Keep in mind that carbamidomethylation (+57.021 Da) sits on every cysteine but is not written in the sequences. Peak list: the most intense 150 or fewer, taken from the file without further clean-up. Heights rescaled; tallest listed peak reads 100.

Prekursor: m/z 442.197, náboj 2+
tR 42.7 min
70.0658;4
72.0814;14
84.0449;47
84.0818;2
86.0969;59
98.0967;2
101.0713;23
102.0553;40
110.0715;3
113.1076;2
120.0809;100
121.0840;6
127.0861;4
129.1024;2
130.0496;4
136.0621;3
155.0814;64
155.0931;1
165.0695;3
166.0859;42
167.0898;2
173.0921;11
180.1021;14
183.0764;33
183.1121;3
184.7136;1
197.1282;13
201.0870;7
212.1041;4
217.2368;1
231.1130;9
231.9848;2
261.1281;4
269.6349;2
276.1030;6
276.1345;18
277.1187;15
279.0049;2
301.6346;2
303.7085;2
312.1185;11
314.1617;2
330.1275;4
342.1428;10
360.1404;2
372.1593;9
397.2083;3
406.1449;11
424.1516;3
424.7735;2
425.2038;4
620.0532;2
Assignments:
ion	m/z
E-18 immonium	84.04
L/I immonium	86.10
Q immonium	101.07
a_1	102.06
F immonium	120.08
F immonium iso1	121.08
y_1	166.09
y_1 iso1	167.09
a_2	173.09
b_2-18	183.08
b_2	201.09
int LM[+15.9949]	261.13
int M[+15.9949]Q	276.10
y_2-18	276.13
y_2-17	277.12
b_3-18	312.12
b_3	330.13
y_3-17	424.15
b_4-18	425.20
Suggested sequence: EAELM[+15.9949]QF (prob. 0.80); else none of these (prob. 0.20)

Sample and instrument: Protease: trypsin.